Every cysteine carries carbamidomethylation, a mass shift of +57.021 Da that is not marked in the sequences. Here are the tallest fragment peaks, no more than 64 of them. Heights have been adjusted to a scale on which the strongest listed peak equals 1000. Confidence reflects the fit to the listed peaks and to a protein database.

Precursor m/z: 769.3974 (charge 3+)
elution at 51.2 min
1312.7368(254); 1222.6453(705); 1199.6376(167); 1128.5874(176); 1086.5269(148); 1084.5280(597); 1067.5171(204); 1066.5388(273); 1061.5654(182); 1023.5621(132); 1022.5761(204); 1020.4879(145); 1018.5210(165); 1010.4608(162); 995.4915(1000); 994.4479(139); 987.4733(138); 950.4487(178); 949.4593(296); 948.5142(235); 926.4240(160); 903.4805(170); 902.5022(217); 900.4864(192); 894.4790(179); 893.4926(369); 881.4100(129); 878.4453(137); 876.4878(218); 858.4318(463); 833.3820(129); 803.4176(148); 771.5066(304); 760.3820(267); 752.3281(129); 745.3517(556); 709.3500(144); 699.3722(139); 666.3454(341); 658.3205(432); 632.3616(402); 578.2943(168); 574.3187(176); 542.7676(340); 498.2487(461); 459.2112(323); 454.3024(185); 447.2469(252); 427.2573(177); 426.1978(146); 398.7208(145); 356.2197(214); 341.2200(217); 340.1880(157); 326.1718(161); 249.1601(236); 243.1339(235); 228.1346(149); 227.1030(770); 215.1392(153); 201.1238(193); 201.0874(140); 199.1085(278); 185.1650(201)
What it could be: {"GE(+14.02)AVLRPGLDAEPELSPEEQR": "tentative"}
Precursor neutral mass: 2305.170 Da
Matched peaks: 201.0874 is b2 | 340.1880 is internal PEL | 427.2573 is internal E(+14.02)AVL | 542.7676 is y9 2+ | 658.3205 is y5 | 745.3517 is y6 | 858.4318 is y7 | 987.4733 is y8 | 1022.5761 is b10 | 1066.5388 is b20 2+ | 1067.5171 is y9-NH3 | 1084.5280 is y9 | 1222.6453 is b12

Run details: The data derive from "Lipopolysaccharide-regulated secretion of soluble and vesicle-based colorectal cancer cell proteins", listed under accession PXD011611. Sample species: Homo sapiens. Experimental condition: health: colorectal cancer. Digested with trypsin. Fragmentation by HCD; spectra measured on Q Exactive.